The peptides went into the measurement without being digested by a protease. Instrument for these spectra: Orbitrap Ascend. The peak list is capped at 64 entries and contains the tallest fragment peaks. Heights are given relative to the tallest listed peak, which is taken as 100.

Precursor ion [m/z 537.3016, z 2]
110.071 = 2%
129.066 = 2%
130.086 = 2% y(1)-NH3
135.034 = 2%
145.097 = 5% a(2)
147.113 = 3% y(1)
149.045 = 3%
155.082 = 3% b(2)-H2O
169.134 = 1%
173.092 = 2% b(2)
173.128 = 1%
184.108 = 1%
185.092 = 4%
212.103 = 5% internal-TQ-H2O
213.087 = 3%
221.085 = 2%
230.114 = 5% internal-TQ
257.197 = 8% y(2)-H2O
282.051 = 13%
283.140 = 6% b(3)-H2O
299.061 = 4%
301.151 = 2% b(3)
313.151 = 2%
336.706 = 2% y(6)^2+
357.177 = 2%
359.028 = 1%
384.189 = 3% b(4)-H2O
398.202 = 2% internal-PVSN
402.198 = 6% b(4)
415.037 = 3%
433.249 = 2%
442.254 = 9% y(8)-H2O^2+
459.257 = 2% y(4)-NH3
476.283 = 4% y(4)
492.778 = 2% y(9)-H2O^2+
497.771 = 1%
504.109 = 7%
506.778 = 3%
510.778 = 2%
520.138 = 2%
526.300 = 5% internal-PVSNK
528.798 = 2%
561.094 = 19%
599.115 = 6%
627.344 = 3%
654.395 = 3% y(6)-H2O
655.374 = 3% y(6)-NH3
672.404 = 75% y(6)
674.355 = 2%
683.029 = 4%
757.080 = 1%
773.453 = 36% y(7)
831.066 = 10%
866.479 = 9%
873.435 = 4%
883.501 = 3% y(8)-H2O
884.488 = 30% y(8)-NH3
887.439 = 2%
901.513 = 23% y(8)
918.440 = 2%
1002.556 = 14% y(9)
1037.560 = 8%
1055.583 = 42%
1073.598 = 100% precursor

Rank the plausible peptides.
ATQTPVSNKK
ID confidence: 99%